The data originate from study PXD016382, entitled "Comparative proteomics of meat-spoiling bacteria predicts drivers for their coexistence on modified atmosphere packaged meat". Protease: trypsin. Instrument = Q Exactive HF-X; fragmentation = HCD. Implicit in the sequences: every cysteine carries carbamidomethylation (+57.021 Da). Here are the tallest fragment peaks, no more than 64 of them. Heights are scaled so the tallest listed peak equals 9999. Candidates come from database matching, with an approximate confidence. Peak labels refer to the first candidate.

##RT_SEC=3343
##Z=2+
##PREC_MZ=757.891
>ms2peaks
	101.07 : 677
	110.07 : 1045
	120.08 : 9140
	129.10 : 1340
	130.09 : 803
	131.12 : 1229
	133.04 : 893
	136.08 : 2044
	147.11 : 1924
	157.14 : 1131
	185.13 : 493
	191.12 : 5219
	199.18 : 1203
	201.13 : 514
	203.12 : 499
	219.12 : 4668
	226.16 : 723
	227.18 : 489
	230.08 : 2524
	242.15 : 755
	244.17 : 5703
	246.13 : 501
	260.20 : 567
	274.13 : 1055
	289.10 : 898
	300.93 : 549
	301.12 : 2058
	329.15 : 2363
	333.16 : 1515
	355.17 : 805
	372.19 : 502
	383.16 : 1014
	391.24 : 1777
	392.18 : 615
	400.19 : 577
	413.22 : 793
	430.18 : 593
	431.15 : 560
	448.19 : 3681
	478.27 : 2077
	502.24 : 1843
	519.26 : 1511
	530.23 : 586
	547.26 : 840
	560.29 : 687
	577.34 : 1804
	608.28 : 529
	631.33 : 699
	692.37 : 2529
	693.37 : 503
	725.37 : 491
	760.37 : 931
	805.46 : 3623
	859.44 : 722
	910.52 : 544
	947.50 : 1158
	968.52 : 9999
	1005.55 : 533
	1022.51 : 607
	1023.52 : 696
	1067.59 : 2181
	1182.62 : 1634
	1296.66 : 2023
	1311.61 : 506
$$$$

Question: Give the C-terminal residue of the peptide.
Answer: Lysine, symbol K.

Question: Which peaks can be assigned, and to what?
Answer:
mz,ion
147.11,y1
244.17,y2
391.24,y3
478.27,y4
577.34,y5
692.37,y6
805.46,y7
968.52,y8
1067.59,y9
1182.62,y10
1296.66,y11
219.12,b2
333.16,b3
448.19,b4
547.26,b5
129.10,y1-H2O
130.09,y1-NH3
226.16,y2-H2O
430.18,b4-H2O
530.23,b5-NH3
191.12,a2
519.26,a5
230.08,internal ND
301.12,internal AND
329.15,internal NDV
392.18,internal YLD
400.19,internal ANDV
120.08,imm F
136.08,imm Y

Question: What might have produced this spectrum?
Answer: FANDVYLDVSFPK - very high
Likely co-fragmented peptide: LCQSIEEVCQYVEAFHEK, charge 3, m/z 757.02; its peaks: b2 274.13, y3 413.22, y4 560.29, y5 631.33, y6 760.37, y7 859.44, y8 1022.51